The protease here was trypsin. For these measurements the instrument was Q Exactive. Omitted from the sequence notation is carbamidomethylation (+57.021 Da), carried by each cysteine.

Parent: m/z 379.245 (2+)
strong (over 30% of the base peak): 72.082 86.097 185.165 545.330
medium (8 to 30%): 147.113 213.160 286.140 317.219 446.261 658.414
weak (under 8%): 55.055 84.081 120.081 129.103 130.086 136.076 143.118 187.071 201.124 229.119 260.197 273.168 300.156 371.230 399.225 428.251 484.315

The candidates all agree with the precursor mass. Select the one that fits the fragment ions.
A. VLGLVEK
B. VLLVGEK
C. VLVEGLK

C, sequence VLVEGLK. Totals of matched b and y ions: 5 for A, 5 for B and 8 for C.

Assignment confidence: 0.99
Annotation: 72.08 Imm-V | 84.08 Imm-K-NH3 | 86.10 Imm-L/I | 129.10 y1-H2O | 130.09 y1-NH3 | 147.11 y1 | 185.17 a2 | 187.07 int. EG | 201.12 int. VE-CO | 213.16 b2 | 229.12 int. VE | 260.20 y2 | 273.17 y5++ | 286.14 int. VEG | 300.16 int. EGL | 317.22 y3 | 399.23 int. LVEG | 428.25 y4-H2O | 446.26 y4 | 545.33 y5 | 658.41 y6